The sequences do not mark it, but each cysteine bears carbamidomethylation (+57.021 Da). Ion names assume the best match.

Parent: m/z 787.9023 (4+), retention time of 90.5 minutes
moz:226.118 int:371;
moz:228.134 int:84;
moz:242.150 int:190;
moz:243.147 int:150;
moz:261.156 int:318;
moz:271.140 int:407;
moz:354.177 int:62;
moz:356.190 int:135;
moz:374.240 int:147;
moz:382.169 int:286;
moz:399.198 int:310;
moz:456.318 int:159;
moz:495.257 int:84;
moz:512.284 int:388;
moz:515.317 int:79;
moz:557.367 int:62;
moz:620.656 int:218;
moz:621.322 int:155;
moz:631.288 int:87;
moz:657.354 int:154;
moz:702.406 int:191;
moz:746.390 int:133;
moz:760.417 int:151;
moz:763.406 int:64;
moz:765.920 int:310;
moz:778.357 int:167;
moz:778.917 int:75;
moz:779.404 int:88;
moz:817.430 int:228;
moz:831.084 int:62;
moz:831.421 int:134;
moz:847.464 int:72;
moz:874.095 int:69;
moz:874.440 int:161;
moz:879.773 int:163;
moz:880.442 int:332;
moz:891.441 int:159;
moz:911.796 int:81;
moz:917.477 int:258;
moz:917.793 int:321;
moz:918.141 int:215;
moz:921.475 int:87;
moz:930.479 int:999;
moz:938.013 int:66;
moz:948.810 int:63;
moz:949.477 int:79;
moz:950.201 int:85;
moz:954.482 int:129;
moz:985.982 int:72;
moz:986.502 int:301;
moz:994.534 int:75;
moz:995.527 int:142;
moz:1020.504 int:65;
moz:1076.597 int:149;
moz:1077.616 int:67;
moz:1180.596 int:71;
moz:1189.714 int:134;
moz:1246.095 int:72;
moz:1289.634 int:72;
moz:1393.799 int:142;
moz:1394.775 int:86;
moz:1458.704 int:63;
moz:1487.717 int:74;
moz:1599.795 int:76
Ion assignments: 261.156 (y2), 374.240 (y3), 702.406 (y12^2), 817.430 (y14^2), 930.479 (y16^2), 620.656 (y16^3), 879.773 (y22^3), 271.140 (b2), 399.198 (b3), 512.284 (b4), 1289.634 (b10), 921.475 (y16-H2O^2), 382.169 (b3-NH3), 495.257 (b4-NH3), 243.147 (a2), 226.118 (int QP), 228.134 (int LN), 242.150 (int LQ)
Top candidate: (carb)-NLQLFMENKQPEDDLFDRLNTGILNK
Confidence: 90%
Modifications: carbamylation on the N-terminus | Monoisotopic mass: 3147.5659 Da | Protein: DNA topoisomerase 1 (TOP1, P11387) | Residues: 550-575 | Organism: Homo sapiens

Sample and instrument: In terms of species, the sample is from Homo sapiens. Experimental condition: strain: U2OS; treatment: hydroxyurea; time: 2 h; extract: His10-SUMO-2 conjugate purification (denaturing). Proteolytic enzyme: trypsin. Fragmented using HCD.